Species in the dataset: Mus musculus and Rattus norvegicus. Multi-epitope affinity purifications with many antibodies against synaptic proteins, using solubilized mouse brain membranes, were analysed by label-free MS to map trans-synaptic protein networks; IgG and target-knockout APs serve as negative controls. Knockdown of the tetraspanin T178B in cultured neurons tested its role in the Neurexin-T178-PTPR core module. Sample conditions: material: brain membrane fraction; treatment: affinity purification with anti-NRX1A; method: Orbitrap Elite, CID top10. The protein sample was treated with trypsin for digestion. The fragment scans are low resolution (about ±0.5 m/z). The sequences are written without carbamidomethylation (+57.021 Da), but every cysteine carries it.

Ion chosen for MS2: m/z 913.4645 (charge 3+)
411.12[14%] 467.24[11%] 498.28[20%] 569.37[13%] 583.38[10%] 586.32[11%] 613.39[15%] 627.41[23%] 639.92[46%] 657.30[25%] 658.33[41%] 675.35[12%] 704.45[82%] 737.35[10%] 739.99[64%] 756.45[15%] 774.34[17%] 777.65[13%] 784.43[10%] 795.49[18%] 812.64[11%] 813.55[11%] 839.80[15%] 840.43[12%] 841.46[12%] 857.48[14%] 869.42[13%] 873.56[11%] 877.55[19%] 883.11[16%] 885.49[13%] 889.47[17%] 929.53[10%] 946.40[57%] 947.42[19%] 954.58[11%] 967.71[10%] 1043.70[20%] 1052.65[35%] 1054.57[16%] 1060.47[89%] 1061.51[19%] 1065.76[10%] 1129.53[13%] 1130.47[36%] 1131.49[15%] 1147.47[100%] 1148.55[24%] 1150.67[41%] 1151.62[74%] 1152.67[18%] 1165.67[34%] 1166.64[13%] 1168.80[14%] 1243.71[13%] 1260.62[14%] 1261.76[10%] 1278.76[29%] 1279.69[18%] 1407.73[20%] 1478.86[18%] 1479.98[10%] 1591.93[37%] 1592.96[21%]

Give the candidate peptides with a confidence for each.
(pyro)-QEIIKVTEQLIEAISNGDFESYTK
Chance of being right: 0.99

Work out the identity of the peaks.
[(411.12, "y3"), (498.28, "y4"), (627.41, "y5"), (774.34, "y6"), (889.47, "y7"), (946.40, "y8"), (1060.47, "y9"), (1147.47, "y10"), (1260.62, "y11"), (467.24, "b4"), (795.49, "b7"), (1052.65, "b9"), (1165.67, "b10"), (583.38, "b10++"), (1278.76, "b11"), (639.92, "b11++"), (1407.73, "b12"), (704.45, "b12++"), (1478.86, "b13"), (739.99, "b13++"), (1591.93, "b14"), (1129.53, "y10-H2O"), (1130.47, "y10-NH3"), (657.30, "y12-H2O++"), (947.42, "y8 isotope"), (1061.51, "y9 isotope"), (1131.49, "y10-NH3 isotope"), (1148.55, "y10 isotope"), (1166.64, "b10 isotope"), (1279.69, "b11 isotope"), (1479.98, "b13 isotope"), (1592.96, "b14 isotope")]

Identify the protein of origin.
Calcium/calmodulin-dependent protein kinase type II subunit alpha (Camk2a, P11798, Mus musculus), residues 348 to 371; it is shared, with other genes numbering 1.

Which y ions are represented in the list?
y3, y4, y5, y6, y7, y8, y9, y10 and y11.

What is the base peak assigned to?
m/z 1147.47 = y10; the last 10 residues (SNGDFESYTK), charge 1+.